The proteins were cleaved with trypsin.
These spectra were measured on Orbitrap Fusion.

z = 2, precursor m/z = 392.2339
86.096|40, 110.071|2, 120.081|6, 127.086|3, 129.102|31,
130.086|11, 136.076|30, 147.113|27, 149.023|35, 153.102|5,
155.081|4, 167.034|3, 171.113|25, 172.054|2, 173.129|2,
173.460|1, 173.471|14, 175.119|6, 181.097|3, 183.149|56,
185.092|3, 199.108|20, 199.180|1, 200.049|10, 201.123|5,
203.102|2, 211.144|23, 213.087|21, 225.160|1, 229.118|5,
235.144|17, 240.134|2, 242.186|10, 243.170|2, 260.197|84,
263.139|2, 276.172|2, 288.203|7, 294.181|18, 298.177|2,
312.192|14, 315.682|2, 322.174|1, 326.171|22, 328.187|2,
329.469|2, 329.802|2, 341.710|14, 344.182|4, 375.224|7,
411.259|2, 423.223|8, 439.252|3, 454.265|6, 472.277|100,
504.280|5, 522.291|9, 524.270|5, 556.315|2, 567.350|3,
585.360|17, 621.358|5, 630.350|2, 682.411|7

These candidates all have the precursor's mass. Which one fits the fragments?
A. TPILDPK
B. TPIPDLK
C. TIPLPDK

B, namely TPIPDLK. b and y ions matched: 7 for A, 10 for B and 5 for C.

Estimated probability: 99%
Assignments: 147.113 (y1), 260.197 (y2), 375.224 (y3), 472.277 (y4), 585.360 (y5), 682.411 (y6), 341.710 (y6 2+), 199.108 (b2), 312.192 (b3), 524.270 (b5), 129.102 (y1-H2O), 130.086 (y1-NH3), 242.186 (y2-H2O), 243.170 (y2-NH3), 454.265 (y4-H2O), 567.350 (y5-H2O), 181.097 (b2-H2O), 294.181 (b3-H2O), 171.113 (a2), 183.149 (int(PI-CO)), 185.092 (int(PD-CO)), 201.123 (int(DL-CO)), 211.144 (int(PI)), 213.087 (int(PD)), 229.118 (int(DL)), 326.171 (int(IPD)), 423.223 (int(PIPD)), 439.252 (int(IPDL)), 86.096 (imm(L/I))